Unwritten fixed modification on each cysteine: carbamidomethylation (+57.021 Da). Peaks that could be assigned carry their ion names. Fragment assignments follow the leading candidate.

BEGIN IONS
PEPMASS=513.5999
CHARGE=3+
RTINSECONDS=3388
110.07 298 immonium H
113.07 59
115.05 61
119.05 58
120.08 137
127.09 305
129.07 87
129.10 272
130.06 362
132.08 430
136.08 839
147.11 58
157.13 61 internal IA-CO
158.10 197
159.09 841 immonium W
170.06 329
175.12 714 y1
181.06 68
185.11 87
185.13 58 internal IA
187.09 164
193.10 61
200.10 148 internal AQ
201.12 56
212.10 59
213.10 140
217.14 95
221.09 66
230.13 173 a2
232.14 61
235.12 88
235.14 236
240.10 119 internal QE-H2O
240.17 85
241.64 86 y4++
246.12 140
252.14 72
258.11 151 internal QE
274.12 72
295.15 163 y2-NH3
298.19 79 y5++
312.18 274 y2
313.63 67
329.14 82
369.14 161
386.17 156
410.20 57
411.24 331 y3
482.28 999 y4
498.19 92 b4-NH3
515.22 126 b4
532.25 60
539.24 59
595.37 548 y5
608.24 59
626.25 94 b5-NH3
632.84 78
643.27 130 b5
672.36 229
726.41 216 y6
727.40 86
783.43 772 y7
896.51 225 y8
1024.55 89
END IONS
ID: WAQEQLGMIAVHR (prob. 99%)
Modified residues: none; Calculated mass: 1537.7824 Da; Error: -2.9 ppm; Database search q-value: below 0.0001; Organism: Nitrospira moscoviensis; Measured neutral mass: 1537.778 Da

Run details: Material from Nitrospira moscoviensis was analysed. Sample conditions: run type: fraction series; strain: M-1; genome: NZ_CP011801.1; material: cells; medium: NOB mineral salts medium with nitrite; setting: membrane bioreactor, steady state; extract: soluble protein fraction, high pH reversed-phase fractionated; fraction: high pH fraction 8. Cleaved with trypsin. For these measurements the instrument was Q Exactive.